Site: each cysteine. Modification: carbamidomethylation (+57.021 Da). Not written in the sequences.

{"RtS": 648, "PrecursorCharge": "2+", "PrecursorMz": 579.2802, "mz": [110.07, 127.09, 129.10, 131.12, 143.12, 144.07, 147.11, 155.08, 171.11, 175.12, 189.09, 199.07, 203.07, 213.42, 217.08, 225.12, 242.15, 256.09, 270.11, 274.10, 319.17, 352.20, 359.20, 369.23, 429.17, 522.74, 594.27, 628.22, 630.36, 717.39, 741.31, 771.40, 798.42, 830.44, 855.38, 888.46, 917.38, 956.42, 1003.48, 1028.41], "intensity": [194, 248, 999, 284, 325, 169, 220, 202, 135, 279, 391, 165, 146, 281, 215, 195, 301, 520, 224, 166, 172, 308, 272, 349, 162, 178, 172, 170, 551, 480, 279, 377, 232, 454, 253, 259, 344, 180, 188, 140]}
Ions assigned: {"y1": 175.12, "y3": 319.17, "y6": 630.36, "y7": 717.39, "y7^2": 359.20, "y9": 888.46, "y10": 1003.48, "b2": 155.08, "b3": 270.11, "a2": 127.09}
Candidate: GPDGNSPTLSGR
Reliability: very strong, 99%
Modifications: none
Elemental formula: C46H76N16O19
Precursor error: -1.2 ppm
Backbone bonds with an ion: 6 of 11
From protein: Cubilin (cubn, A0A8M9PME6)
Species: Danio rerio
Observed mass: 1156.546 Da
Specificity: one end was not made by the enzyme
Order not shown by the fragments: G1-P2, G4-N5, P7-L9, S10-G11

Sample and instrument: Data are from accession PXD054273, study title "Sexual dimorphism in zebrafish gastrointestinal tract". The sample was sourced from Danio rerio. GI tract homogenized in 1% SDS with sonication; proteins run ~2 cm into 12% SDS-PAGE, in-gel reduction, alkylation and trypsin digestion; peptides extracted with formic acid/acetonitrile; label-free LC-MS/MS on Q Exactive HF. The protease used was trypsin. Tandem mass spectra were obtained on Q Exactive HF by means of HCD fragmentation.